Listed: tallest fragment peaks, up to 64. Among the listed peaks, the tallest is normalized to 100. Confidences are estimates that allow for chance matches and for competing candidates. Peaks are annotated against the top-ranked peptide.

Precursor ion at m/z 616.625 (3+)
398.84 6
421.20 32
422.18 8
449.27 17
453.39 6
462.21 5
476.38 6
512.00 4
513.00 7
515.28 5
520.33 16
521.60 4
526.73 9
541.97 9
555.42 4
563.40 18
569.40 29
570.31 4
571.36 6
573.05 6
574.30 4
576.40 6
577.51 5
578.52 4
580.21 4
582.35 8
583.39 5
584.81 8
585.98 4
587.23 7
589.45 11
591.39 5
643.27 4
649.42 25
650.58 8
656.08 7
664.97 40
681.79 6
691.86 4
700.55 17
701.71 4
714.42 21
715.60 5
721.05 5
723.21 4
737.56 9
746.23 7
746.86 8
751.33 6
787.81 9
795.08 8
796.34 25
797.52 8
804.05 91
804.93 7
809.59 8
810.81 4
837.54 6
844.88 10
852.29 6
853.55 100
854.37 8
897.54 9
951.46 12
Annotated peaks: 421.20 = y3, 520.33 = y4, 649.42 = y5, 796.34 = y6, 897.54 = y7, 804.05 = y13²⁺, 853.55 = y14²⁺, 569.40 = y14³⁺, 852.29 = b8, 951.46 = b9, 526.73 = b10²⁺, 664.97 = b12²⁺, 714.42 = b13²⁺, 787.81 = b14²⁺, 737.56 = y12-H2O²⁺, 422.18 = y3+i, 650.58 = y5+i, 797.52 = y6+i
Candidate sequences: {"AAVDEDHNVTM[+15.9949]EVFVR": "secure, 99%"}
PTMs: oxidation on M11
Chemical formula: C78H122N22O28S
Intensity explained: 60%
Bond coverage: 9 of 15
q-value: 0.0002
Neutral mass: 1846.853 Da

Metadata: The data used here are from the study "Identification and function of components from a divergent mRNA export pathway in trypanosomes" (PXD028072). Material from Trypanosoma cruzi Dm28c was analysed. Sample conditions: strain: Dm28c; genotype: wild type. Protease: trypsin. Note that the instrument was LTQ Orbitrap XL ETD. Low-resolution MS/MS; allow 0.5 m/z on fragment masses.